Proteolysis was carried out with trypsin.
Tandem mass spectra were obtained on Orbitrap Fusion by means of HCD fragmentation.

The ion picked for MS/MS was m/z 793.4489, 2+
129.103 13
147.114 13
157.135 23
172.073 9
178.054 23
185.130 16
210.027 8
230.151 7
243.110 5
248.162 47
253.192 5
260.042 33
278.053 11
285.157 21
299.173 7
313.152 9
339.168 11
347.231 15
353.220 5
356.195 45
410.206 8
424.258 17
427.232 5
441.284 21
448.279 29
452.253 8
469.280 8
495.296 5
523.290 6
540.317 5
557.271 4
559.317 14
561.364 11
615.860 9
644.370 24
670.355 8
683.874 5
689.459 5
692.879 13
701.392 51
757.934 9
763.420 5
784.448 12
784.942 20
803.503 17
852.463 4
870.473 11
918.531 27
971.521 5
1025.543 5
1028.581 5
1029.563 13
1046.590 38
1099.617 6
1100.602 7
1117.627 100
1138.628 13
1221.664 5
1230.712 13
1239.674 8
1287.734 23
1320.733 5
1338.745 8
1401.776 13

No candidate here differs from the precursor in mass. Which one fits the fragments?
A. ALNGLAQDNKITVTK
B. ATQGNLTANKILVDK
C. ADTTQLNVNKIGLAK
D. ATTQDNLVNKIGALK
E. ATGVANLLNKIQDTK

Option A. Matches (b and y ions) = 27 for A, 2 for B, 2 for C, 2 for D and 4 for E.

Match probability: 99%
Identified fragments: y1-H2O = 129.103, y1 = 147.114, a2 = 157.135, internal NG = 172.073, b2 = 185.130, y2-H2O = 230.151, y2 = 248.162, internal LNG = 285.157, b3 = 299.173, b4-NH3 = 339.168, y3 = 347.231, b4 = 356.195, a5 = 441.284, y4 = 448.279, b5-NH3 = 452.253, b5 = 469.280, b6-NH3 = 523.290, b6 = 540.317, y10 2+ = 559.317, y5 = 561.364, y11 2+ = 615.860, y12 2+ = 644.370, y6 = 689.459, y13-NH3 2+ = 692.879, y13 2+ = 701.392, y14 2+ = 757.934, prec-H2O 2+ = 784.448, prec-NH3 2+ = 784.942, y7 = 803.503, y8 = 918.531, b10 = 1025.543, y9-H2O = 1028.581, y9-NH3 = 1029.563, y9 = 1046.590, y10-H2O = 1099.617, y10-NH3 = 1100.602, y10 = 1117.627, b11 = 1138.628, b12-H2O = 1221.664, y11 = 1230.712, b12 = 1239.674, y12 = 1287.734, b13-H2O = 1320.733, b13 = 1338.745, y13 = 1401.776